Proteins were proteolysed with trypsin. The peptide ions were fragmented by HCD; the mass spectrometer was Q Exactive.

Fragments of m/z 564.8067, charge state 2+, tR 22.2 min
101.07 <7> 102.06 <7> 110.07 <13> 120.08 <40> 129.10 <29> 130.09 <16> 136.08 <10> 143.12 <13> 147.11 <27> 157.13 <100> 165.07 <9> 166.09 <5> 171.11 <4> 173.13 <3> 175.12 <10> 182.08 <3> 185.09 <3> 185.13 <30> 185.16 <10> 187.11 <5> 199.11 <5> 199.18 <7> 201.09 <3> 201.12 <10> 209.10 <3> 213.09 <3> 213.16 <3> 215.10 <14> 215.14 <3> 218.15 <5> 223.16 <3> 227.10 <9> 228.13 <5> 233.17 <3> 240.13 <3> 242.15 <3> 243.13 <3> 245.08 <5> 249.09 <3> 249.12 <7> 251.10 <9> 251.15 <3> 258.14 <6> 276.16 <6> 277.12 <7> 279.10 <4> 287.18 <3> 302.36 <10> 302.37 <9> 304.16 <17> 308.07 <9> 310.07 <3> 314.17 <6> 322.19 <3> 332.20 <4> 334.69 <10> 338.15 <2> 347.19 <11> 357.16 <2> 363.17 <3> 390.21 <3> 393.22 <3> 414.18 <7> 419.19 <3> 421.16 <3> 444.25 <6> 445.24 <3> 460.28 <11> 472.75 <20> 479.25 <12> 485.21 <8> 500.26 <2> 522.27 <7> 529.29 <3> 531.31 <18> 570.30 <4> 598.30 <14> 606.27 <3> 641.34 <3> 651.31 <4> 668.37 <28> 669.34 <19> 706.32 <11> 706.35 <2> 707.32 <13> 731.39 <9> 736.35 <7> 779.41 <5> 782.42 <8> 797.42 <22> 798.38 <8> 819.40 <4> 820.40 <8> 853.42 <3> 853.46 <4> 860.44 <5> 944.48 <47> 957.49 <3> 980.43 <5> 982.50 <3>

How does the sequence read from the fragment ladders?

The precursor at m/z 564.8067, charge 2+, has a neutral mass of 1127.599 Da.

Starting from water plus a proton (19.018), the y series reads from the C-terminus:
y1 147.11: +128.09 = K
y2 276.16: +129.05 = E
y3 347.19: +71.03 = A
y4 460.28: +113.09 = L/I
y5 531.31: +71.03 = A
y6 668.37: +137.06 = H
y7 797.42: +129.05 = E
y8 944.48: +147.06 = F
From the last y ion to the intact peptide (MH+): 184.13 = perhaps A + L/I (order unknown)

b ladder, read from the N-terminal end, beginning with a proton (1.007):
b2 185.13: +184.12 = perhaps A + L/I (order unknown)
b3 332.20: +147.07 = F
b5 598.30: +266.10 = perhaps E + H (order unknown)
b6 669.34: +71.04 = A
b7 782.42: +113.08 = L/I
b8 853.46: +71.04 = A
b9 982.50: +129.04 = E
Interval from the last b ion to the full peptide (MH+ less H2O): 128.10 = K

Reading, N- to C-terminus: <gap 184.12>FEHALAEK (unresolved stretches are given as masses). Read L as L or I.

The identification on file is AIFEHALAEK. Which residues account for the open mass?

Gap 184.12 -> AI (184.121)
The peptide's calculated mass is 1127.598 Da.

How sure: 99%
Peak annotations: 102.06 (immonium E), 110.07 (immonium H), 120.08 (immonium F), 129.10 (y1-H2O), 130.09 (y1-NH3), 147.11 (y1), 157.13 (a2), 185.13 (b2), 201.09 (int AE), 209.10 (int HA), 249.12 (int FE-CO), 258.14 (y2-H2O), 276.16 (y2), 277.12 (int FE), 314.17 (int LAE), 322.19 (int HAL), 332.20 (b3), 334.69 (y6++), 338.15 (int EHA), 347.19 (y3), 390.21 (y7-H2O++), 393.22 (int HALA), 414.18 (int FEH), 460.28 (y4), 472.75 (y8++), 485.21 (int FEHA), 529.29 (y9++), 531.31 (y5), 570.30 (a5), 598.30 (b5), 641.34 (a6), 668.37 (y6), 669.34 (b6), 779.41 (y7-H2O), 782.42 (b7), 797.42 (y7), 853.46 (b8), 944.48 (y8), 982.50 (b9)